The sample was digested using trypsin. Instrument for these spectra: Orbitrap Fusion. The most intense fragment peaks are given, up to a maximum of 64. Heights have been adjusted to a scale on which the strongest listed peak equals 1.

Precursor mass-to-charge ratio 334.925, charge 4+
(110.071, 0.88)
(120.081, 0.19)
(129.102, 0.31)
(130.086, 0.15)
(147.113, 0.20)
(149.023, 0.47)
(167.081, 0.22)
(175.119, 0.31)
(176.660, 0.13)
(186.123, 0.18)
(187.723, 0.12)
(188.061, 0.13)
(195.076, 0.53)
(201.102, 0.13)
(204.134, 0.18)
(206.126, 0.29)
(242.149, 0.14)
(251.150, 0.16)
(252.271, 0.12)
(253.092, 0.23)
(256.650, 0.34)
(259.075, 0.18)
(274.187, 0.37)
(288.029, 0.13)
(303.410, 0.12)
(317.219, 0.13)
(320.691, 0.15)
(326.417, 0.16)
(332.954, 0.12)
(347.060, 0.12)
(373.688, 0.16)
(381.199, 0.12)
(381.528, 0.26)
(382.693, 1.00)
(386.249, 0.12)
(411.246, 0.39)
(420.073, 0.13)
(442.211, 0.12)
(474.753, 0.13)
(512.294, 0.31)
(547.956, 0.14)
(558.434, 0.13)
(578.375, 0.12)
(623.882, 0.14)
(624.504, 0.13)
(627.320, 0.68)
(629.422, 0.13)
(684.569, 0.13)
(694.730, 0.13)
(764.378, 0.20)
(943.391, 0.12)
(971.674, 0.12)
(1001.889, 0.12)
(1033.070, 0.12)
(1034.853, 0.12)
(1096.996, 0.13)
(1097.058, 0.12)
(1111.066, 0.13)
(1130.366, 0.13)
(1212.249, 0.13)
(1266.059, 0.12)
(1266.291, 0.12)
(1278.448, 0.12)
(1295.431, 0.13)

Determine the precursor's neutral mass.
M = (m/z − 1.00728) × 4 = 1335.671 Da.

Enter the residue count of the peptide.
Its length is 11 residues.

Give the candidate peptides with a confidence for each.
1. LQM(+15.99)ALHDTHVR: confident

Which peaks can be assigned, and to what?
110.071 immonium H | 175.119 y1 | 206.126 y3²⁺ | 242.149 b2 | 251.150 int. LH | 253.092 int. HD | 256.650 y4²⁺ | 274.187 y2 | 373.688 y6-H2O²⁺ | 382.693 y6²⁺ | 411.246 y3 | 442.211 b4-H2O | 474.753 y8²⁺ | 512.294 y4 | 627.320 y5 | 764.378 y6